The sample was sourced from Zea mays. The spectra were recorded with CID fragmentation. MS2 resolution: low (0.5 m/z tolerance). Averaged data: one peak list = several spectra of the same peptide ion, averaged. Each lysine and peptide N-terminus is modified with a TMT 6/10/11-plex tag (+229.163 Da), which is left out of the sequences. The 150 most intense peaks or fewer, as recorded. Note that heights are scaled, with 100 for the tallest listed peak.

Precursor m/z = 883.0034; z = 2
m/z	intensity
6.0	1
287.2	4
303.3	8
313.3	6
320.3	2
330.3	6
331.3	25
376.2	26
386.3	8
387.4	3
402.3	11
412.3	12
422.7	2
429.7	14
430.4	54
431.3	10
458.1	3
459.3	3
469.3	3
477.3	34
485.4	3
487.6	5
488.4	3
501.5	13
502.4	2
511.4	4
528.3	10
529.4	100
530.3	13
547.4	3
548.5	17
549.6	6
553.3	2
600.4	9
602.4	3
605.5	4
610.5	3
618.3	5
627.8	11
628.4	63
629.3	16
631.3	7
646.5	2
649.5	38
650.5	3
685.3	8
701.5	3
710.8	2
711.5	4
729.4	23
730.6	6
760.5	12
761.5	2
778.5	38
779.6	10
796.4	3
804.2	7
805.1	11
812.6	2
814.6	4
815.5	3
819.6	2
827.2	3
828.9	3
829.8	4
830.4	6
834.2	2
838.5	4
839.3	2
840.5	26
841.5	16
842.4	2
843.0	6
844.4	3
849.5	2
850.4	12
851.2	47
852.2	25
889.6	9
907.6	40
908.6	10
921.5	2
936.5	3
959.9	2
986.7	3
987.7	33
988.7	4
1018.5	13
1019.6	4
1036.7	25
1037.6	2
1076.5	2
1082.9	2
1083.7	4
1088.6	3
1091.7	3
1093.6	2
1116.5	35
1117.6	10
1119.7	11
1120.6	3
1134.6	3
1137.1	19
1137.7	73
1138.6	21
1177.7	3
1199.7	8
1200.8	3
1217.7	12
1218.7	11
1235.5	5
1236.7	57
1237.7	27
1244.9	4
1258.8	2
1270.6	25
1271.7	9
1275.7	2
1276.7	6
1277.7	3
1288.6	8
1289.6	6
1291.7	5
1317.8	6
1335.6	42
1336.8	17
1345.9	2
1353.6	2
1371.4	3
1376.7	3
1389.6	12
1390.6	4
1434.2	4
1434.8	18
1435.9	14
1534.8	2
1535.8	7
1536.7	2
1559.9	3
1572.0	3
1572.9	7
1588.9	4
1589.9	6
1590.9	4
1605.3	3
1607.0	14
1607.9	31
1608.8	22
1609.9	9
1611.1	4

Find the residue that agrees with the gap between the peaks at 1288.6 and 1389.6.
That is a gap of 101.0, so it matches threonine (T) (residue mass 101.0).

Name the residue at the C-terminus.
Lysine, symbol K.

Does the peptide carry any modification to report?
None.

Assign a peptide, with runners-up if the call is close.
TVVVTEEETATK, near certain

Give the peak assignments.
376.2 y1; 477.3 y2; 548.5 y3; 649.5 y4; 778.5 y5; 907.6 y6; 1036.7 y7; 1137.7 y8; 1236.7 y9; 1335.6 y10; 1434.8 y11; 331.3 b1; 430.4 b2; 529.4 b3; 628.4 b4; 729.4 b5; 987.7 b7; 1116.5 b8; 1217.7 b9; 1288.6 b10; 1389.6 b11; 631.3 y4-H2O; 760.5 y5-H2O; 889.6 y6-H2O; 1018.5 y7-H2O; 1119.7 y8-H2O; 1317.8 y10-H2O; 412.3 b2-H2O; 511.4 b3-H2O; 610.5 b4-H2O; 711.5 b5-H2O; 840.5 b6-H2O; 1199.7 b9-H2O; 1270.6 b10-H2O; 303.3 a1; 402.3 a2; 501.5 a3; 600.4 a4; 701.5 a5; 431.3 b2 isotope; 530.3 b3 isotope; 549.6 y3 isotope; 629.3 b4 isotope; 650.5 y4 isotope; 730.6 b5 isotope; 779.6 y5 isotope; 841.5 b6-H2O isotope; 908.6 y6 isotope; 988.7 b7 isotope; 1037.6 y7 isotope; 1117.6 b8 isotope; 1138.6 y8 isotope; 1200.8 b9-H2O isotope; 1218.7 b9 isotope; 1237.7 y9 isotope; 1271.7 b10-H2O isotope; 1289.6 b10 isotope; 1336.8 y10 isotope; 1390.6 b11 isotope; 1435.9 y11 isotope

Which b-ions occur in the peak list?
b1, b2, b3, b4, b5, b7, b8, b9, b10 and b11.

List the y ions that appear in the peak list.
y1, y2, y3, y4, y5, y6, y7, y8, y9, y10 and y11.